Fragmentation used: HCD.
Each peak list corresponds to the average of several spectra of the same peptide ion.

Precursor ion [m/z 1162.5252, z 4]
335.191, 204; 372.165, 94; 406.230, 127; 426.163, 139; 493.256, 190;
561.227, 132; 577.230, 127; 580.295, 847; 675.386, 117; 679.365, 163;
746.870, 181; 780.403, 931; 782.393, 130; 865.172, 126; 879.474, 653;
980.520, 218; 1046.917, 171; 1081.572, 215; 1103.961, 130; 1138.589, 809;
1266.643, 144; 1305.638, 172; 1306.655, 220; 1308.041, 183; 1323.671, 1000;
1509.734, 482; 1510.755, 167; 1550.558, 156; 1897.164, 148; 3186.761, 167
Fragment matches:
- y3, 335.191
- y4, 406.230
- y5, 493.256
- y6, 580.295
- y7, 679.365
- y8, 780.403
- y9, 879.474
- y10, 980.520
- y11, 1081.572
- y12, 1138.589
- y13, 1266.643
- y14, 1323.671
- y15, 1509.734
- b5, 577.230
- b18(2+), 1046.917
- y14-H2O, 1305.638
- y14-NH3, 1306.655
- y15-NH3(2+), 746.870
- internal-WGQ, 372.165
- internal-YFD, 426.163
- y15 iso1, 1510.755
Sequence: VTNM[Oxidation]DPADTATYYC[Carbamidomethyl]ARDMIFNFYFDVWGQGTTVTVSSASTK (possible) / VTNMDPADTATYYC[Carbamidomethyl]ARDM[Oxidation]IFNFYFDVWGQGTTVTVSSASTK (possible)
Too few site-determining ions to place the modification firmly.